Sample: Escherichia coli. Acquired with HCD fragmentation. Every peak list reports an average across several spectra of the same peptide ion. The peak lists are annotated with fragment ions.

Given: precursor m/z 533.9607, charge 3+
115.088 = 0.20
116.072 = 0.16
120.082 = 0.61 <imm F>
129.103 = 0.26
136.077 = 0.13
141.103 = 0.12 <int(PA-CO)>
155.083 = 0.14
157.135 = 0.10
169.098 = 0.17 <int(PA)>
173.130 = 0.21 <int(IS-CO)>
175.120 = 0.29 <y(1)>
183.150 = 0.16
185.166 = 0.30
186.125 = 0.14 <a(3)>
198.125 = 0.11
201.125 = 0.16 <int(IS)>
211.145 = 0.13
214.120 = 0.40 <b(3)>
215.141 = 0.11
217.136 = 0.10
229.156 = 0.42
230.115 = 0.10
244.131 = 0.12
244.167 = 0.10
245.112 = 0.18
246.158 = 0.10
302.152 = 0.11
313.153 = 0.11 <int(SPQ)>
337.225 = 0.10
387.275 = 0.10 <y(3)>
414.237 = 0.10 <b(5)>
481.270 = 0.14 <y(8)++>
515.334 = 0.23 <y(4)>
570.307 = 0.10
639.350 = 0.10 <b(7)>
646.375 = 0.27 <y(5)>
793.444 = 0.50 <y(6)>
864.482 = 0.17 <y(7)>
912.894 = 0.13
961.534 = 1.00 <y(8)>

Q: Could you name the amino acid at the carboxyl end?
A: Residue: arginine (R).

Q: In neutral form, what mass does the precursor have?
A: Applying (m/z − 1.00728) × 3 yields 1598.860 Da.

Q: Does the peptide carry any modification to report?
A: No, none.

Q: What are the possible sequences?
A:
1) GGVISPQPAFMQLVR (prob. 0.99)